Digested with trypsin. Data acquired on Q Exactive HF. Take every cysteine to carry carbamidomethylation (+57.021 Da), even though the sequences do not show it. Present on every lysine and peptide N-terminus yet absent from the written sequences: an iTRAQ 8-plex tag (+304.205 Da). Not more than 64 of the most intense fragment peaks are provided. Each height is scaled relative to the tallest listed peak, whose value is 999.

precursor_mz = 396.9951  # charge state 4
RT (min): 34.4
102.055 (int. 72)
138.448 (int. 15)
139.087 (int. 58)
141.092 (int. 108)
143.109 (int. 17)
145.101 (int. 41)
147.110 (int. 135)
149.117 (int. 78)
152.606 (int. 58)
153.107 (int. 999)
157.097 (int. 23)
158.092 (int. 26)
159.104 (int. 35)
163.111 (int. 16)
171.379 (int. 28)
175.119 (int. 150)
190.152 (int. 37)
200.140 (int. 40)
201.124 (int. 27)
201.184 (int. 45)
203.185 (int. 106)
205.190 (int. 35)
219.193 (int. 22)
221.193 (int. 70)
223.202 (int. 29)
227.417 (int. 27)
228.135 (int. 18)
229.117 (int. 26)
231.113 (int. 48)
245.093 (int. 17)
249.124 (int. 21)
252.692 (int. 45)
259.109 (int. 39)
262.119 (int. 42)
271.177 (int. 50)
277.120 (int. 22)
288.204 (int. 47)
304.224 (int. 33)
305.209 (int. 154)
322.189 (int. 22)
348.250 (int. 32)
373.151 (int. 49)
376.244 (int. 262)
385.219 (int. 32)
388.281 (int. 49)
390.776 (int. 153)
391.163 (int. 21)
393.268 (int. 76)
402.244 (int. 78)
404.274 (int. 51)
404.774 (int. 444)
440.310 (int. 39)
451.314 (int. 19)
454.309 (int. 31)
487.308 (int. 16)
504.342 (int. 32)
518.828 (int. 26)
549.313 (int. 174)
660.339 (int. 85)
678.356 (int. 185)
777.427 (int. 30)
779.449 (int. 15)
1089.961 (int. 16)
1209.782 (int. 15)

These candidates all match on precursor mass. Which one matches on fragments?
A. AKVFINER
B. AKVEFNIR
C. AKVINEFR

AKVEFNIR, choice B. Matching the b and y ions to the spectrum gives 6 for A, 10 for B and 7 for C.

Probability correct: 99%
Peak identities: imm E = 102.055, y1-NH3 = 158.092, y1 = 175.119, y2-NH3 = 271.177, y2 = 288.204, cleaved tag = 305.209, a1 = 348.250, internal-EFN-H2O = 373.151, b1 = 376.244, y3-NH3 = 385.219, internal-EFN = 391.163, y3 = 402.244, b2 2+ = 404.774, b3 2+ = 454.309, b4 2+ = 518.828, y4 = 549.313, y5-H2O = 660.339, y5 = 678.356, y6 = 777.427